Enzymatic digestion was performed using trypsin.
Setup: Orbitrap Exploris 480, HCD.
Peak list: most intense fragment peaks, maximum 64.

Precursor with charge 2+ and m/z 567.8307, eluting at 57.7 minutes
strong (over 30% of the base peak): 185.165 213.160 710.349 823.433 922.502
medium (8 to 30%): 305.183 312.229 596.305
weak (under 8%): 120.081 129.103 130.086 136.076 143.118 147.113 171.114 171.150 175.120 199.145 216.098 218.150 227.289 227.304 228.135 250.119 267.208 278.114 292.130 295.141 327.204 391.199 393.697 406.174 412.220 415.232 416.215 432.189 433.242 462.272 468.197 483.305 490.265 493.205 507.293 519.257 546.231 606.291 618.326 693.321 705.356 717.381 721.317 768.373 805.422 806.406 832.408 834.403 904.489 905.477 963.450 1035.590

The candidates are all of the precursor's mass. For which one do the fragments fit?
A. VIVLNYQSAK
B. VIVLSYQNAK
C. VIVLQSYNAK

Answer: A

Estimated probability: 0.99
Ion assignments:
129.103,y1-H2O
130.086,y1-NH3
136.076,imm Y
147.113,y1
185.165,a2
213.160,b2
216.098,internal-QS
218.150,y2
228.135,internal-LN
250.119,internal-NY-CO
278.114,internal-NY
292.130,internal-YQ
305.183,y3
312.229,b3
327.204,internal-VLN
391.199,internal-LNY
406.174,internal-NYQ
412.220,y7++
415.232,y4-H2O
416.215,y4-NH3
433.242,y4
490.265,internal-VLNY
493.205,internal-NYQS
519.257,internal-LNYQ
596.305,y5
693.321,y6-NH3
710.349,y6
805.422,y7-H2O
806.406,y7-NH3
823.433,y7
904.489,y8-H2O
905.477,y8-NH3
922.502,y8
1035.590,y9